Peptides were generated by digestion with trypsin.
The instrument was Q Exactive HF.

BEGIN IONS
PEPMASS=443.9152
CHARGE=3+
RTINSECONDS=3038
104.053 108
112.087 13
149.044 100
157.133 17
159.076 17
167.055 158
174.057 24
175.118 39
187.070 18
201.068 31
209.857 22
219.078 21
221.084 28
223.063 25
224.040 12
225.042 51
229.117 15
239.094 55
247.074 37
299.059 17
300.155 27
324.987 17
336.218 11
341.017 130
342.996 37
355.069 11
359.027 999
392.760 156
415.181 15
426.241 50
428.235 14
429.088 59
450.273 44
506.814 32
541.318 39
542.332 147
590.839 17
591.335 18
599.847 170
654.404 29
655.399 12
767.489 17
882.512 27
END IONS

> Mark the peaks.
175.118 (y1), 336.218 (y5++), 392.760 (y6++), 450.273 (y7++), 506.814 (y8++), 542.332 (y9++), 599.847 (y10++), 247.074 (b2), 428.235 (y3-NH3), 541.318 (y4-NH3), 654.404 (y5-NH3), 767.489 (y6-NH3), 882.512 (y7-NH3), 590.839 (y10-H2O++), 591.335 (y10-NH3++), 219.078 (a2), 300.155 (int DAL), 415.181 (int DALD), 104.053 (imm. M), 112.087 (imm. R-NH3)

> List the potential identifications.
MDALDLLLNRR (99%)

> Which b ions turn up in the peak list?
b2.